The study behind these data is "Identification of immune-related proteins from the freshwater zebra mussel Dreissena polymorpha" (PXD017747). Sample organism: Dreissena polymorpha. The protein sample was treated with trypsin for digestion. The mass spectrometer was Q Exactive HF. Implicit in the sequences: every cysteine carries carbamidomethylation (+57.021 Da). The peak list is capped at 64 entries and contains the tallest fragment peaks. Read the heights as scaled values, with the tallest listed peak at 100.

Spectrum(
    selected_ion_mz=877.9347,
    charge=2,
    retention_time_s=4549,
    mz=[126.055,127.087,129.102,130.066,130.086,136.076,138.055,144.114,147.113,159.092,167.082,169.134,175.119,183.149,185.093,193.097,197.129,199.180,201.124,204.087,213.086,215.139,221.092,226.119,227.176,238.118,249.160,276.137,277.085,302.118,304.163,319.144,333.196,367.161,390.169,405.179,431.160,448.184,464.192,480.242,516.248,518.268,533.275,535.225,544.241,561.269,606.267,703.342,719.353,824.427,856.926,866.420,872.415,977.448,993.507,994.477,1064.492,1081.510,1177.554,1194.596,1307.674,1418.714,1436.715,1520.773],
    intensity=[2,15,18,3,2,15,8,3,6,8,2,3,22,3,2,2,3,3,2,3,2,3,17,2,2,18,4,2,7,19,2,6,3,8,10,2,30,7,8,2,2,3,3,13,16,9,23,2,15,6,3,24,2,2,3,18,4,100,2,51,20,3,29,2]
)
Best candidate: K[+43.0058]M[+15.9949]ELISQFLAACER
ID confidence: high
Other candidates: none close
Molecular formula: C74H123N21O24S2; Calculated monoisotopic mass: 1753.8491 Da; Intensity explained: 72%; From protein: Transgelin (DPMN_050046, A0A9D4CG07); Species: Dreissena polymorpha; Measured neutral mass: 1753.855 Da
Peaks accounted for: a1 144.114 | y1 175.119 | internal-LI-CO 199.180 | internal-IS 201.124 | internal-LI 227.176 | internal-M[+15.9949]E 277.085 | b2-NH3 302.118 | y2 304.163 | b2 319.144 | internal-M[+15.9949]EL 390.169 | b3-NH3 431.160 | b3 448.184 | y3 464.192 | a4 533.275 | y4 535.225 | b4-NH3 544.241 | b4 561.269 | y5 606.267 | y6 719.353 | y7 866.420 | b7-NH3 872.415 | y8-NH3 977.448 | y8 994.477 | y9-NH3 1064.492 | y9 1081.510 | y10-NH3 1177.554 | y10 1194.596 | y11 1307.674 | y12-H2O 1418.714 | y12 1436.715